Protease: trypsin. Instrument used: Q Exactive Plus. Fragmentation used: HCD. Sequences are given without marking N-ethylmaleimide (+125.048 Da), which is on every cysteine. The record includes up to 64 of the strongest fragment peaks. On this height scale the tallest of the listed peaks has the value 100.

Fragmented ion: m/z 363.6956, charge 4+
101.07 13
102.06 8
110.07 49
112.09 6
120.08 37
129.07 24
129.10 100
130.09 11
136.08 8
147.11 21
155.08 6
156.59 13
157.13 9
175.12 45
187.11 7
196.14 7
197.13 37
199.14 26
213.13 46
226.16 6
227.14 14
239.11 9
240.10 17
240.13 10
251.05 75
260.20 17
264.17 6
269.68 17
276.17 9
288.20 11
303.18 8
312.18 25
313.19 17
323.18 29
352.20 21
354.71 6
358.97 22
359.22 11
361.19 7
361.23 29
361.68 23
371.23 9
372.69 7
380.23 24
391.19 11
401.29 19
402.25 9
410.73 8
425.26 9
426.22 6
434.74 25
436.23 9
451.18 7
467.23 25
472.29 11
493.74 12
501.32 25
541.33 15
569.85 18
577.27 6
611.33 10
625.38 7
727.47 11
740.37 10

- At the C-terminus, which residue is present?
  It is arginine (R).

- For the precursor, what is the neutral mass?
  A neutral mass of 1450.753 Da follows from (m/z − 1.00728) × 4.

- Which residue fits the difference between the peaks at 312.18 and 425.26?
  The match is leucine or isoleucine (L/I): gap 113.08, residue mass 113.08.

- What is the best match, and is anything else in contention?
  QQLDVKEADLHR, 0.99

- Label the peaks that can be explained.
  175.12 y1, 312.18 y2, 156.59 y2 2+, 425.26 y3, 213.13 y3 2+, 611.33 y5, 740.37 y6, 434.74 y7 2+, 323.18 y8 3+, 361.68 y6-H2O 2+, 426.22 y7-NH3 2+, 239.11 b2-H2O, 240.10 b2-NH3, 352.20 b3-H2O, 467.23 b4-H2O, 101.07 a1, 102.06 Imm-E, 110.07 Imm-H, 112.09 Imm-R-NH3

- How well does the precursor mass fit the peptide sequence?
  We calculate m/z 363.6955, so the error is +0.3 ppm.

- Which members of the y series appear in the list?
  y1, y2, y3, y5, y6, y7 and y8.